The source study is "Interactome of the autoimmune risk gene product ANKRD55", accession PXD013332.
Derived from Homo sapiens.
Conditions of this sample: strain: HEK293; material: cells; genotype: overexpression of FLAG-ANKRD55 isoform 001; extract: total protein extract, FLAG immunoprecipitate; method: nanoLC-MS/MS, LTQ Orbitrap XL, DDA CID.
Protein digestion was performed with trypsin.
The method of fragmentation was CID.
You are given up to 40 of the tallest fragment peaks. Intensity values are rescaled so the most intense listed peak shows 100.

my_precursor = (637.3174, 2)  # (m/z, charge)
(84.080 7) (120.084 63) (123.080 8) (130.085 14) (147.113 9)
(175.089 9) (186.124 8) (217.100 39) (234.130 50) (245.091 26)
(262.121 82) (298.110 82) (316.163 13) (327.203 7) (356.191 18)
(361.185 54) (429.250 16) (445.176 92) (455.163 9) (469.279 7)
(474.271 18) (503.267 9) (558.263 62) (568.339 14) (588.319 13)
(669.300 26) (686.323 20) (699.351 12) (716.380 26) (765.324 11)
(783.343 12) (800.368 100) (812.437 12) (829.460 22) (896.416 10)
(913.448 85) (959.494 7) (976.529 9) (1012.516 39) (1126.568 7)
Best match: FNVLNQIFC[Trioxidation]K [0.90]
Modified residues: trioxidation on C9 | Formula: C57H88N14O17S | Precursor error: +2.3 ppm | Explained intensity: 83% | Cleavages seen: 9 of 9 | Taxon: Homo sapiens | Precursor neutral mass: 1272.620 Da | Stretches of unproven order: none
Peak labels:
  147.113 y1
  298.110 y2
  445.176 y3
  558.263 y4
  686.323 y5
  800.368 y6
  913.448 y7
  1012.516 y8
  1126.568 y9
  262.121 b2
  361.185 b3
  474.271 b4
  588.319 b5
  716.380 b6
  829.460 b7
  976.529 b8
  130.085 y1-NH3
  669.300 y5-NH3
  783.343 y6-NH3
  896.416 y7-NH3
  245.091 b2-NH3
  699.351 b6-NH3
  812.437 b7-NH3
  959.494 b8-NH3
  327.203 int(NVL)
  469.279 int(LNQI)
  503.267 int(NQIF)
  84.080 K-NH3 immonium
  120.084 F immonium